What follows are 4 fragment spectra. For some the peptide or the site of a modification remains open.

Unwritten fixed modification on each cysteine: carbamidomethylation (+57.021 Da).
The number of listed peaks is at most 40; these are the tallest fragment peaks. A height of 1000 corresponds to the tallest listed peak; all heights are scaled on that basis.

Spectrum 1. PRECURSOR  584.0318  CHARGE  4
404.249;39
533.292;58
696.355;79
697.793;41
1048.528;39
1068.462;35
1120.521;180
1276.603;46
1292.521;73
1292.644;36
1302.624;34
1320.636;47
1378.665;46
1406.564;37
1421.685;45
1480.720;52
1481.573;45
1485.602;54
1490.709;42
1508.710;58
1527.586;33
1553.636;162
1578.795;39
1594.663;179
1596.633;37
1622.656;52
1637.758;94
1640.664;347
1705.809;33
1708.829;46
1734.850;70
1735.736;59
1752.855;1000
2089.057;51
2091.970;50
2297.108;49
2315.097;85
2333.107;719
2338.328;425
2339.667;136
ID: IQEIIEQLDVTTSEYEKEK and a calcium ion in place of two protons (+37.947 Da), position not fixed by the fragments [40%]; or other [60%]
Fragment assignments: y3 at 404.249; y4 at 533.292; y5 at 696.355; b9 at 1120.521; a11 at 1292.644; b11-H2O at 1302.624; b11 at 1320.636; b12 at 1421.685; a13 at 1480.720; b13-H2O at 1490.709; b13 at 1508.710; b14 at 1637.758; y17 at 2091.970; precursor at 2333.107

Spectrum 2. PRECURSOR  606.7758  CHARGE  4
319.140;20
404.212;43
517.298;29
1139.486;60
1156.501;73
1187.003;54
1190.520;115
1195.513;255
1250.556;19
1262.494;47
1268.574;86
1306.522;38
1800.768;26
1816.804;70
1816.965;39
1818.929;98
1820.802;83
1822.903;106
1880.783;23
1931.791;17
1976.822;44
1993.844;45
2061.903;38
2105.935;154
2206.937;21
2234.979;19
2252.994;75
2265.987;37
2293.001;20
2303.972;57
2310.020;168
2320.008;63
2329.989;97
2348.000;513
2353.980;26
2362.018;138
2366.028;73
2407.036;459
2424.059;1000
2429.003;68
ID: no confident match

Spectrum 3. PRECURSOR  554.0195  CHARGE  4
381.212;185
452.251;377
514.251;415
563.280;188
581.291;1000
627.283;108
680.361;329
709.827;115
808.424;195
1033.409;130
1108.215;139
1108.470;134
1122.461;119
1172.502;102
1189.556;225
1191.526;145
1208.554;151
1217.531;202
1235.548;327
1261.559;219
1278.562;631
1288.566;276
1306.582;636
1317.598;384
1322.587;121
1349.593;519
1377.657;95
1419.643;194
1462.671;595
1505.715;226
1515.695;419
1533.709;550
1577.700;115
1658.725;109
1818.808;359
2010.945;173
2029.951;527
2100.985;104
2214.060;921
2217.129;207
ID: LAPITSDPTEATAVGAVEASFK + a calcium ion in place of two protons (+37.947 Da) (site open) [90%]
Protein's organism: Homo sapiens
Fragment assignments: y3 at 381.212; y4 at 452.251; int(PITSD) at 514.251; y5-H2O at 563.280; y5 at 581.291; y6 at 680.361; y14++ at 709.827; y8 at 808.424; b12-H2O at 1217.531; b12 at 1235.548; b13-H2O at 1288.566; b13 at 1306.582; y13 at 1317.598; b15 at 1462.671; a16 at 1505.715; y15 at 1515.695; b16 at 1533.709; y18 at 1818.808; y20-H2O at 2010.945

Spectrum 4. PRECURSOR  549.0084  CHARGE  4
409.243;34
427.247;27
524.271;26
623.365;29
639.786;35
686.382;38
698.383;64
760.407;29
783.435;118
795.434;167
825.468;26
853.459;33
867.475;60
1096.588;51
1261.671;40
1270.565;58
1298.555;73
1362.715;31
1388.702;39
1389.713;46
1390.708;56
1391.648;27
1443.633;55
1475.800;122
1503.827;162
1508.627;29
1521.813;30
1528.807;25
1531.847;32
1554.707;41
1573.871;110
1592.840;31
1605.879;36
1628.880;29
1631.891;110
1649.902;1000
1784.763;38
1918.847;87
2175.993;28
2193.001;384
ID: unassigned

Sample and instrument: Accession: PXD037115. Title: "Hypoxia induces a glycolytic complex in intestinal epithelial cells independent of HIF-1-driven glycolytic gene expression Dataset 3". The biological source of the sample is Homo sapiens. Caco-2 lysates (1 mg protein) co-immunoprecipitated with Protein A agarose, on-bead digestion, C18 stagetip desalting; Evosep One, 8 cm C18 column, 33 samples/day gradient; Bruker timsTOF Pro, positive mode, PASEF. Cleavage enzyme: trypsin. These are deconvoluted peaks, so an ion of higher charge, the precursor included, can appear at its 1+ m/z.